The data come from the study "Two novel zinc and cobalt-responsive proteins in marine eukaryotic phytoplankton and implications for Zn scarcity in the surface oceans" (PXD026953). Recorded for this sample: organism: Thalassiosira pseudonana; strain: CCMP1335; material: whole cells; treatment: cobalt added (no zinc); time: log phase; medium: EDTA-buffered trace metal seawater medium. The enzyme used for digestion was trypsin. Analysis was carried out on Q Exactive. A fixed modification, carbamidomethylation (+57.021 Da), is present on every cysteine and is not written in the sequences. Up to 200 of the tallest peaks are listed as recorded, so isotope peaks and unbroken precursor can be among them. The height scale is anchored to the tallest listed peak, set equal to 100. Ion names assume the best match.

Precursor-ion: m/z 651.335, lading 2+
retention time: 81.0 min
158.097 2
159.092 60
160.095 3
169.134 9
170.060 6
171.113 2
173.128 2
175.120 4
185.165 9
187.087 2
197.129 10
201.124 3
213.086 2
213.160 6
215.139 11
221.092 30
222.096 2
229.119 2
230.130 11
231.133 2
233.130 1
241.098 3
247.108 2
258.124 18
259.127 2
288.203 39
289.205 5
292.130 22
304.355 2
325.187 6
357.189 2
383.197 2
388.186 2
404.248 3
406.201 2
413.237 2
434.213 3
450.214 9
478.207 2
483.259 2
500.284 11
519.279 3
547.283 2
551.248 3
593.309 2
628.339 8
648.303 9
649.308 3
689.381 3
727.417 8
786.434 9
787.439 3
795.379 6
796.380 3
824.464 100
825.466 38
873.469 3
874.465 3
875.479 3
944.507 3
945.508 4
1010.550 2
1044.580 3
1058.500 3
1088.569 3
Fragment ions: 175.120 = y1 +R, 288.203 = y2 +L, 500.284 = y4 +PD, 628.339 = y5 +Q, 727.417 = y6 +V, 824.464 = y7 +P, 1010.550 = y8 +W, 221.092 = b2 +YG, 292.130 = b3 +A, 478.207 = b4 +W, 483.259 = y4-NH3, 450.214 = a4, 169.134 = int PV-CO, 197.129 = int PV, 201.124 = int DL-CO, 213.086 = int PD, 229.119 = int DL, 230.130 = int AW-CO, 258.124 = int AW, 325.187 = int PVQ, 159.092 = imm. W, 160.095 = imm. W isotope, 222.096 = b2 isotope, 231.133 = int AW-CO isotope, 259.127 = int AW isotope, 289.205 = y2 isotope, 825.466 = y7 isotope
Best match: YGAWPVQPDLR
Est. probability: 99%
Modifications: none
Formula: C61H88N16O16
Bonds covered: 8 of 10
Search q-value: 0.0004
Protein match: NADH-ubiquinone oxidoreductase 21kDa subunit N-terminal domain-containing protein (THAPSDRAFT_21482, B8BVH7)
Protein positions: 91-101
Measured neutral mass: 1300.655 Da
Order not shown by the fragments: Y1-G2, P8-D9